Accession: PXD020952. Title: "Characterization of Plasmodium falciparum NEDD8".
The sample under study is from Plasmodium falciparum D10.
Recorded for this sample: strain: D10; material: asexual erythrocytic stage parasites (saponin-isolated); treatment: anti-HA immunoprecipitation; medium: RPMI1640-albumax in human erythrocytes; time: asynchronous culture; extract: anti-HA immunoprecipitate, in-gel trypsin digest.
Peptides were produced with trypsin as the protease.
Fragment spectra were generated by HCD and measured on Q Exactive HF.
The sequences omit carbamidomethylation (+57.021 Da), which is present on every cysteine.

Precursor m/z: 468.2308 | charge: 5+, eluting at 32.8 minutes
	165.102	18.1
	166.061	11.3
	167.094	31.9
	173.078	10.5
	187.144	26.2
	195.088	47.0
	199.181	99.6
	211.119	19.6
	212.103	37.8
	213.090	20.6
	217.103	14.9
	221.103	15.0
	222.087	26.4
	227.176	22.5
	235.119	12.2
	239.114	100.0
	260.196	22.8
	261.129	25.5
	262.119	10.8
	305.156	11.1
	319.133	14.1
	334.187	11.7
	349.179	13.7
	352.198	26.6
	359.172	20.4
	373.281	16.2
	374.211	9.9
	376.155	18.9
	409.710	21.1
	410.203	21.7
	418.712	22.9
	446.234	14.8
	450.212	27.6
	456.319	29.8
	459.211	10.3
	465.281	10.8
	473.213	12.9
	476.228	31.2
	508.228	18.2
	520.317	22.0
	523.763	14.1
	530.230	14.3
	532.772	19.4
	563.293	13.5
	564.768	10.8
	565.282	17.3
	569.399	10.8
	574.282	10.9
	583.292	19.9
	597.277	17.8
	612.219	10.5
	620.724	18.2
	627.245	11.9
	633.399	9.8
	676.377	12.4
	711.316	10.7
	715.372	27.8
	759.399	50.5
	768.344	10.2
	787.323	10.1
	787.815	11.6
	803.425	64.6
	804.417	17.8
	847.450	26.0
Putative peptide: IITHPNFNGNTLDNDIM(+15.99)LIK with a calcium ion in place of two protons (+37.947 Da) (unlocalised), tentative
Assignments: 260.20 y2; 373.28 y3; 187.14 y3++; 520.32 y4; 633.40 y5; 508.23 y8++; 564.77 y9++; 227.18 b2; 465.28 b4; 676.38 b6; 456.32 y4-CH4SO; 569.40 y5-CH4SO; 476.23 y8-CH4SO++; 532.77 y9-CH4SO++; 199.18 a2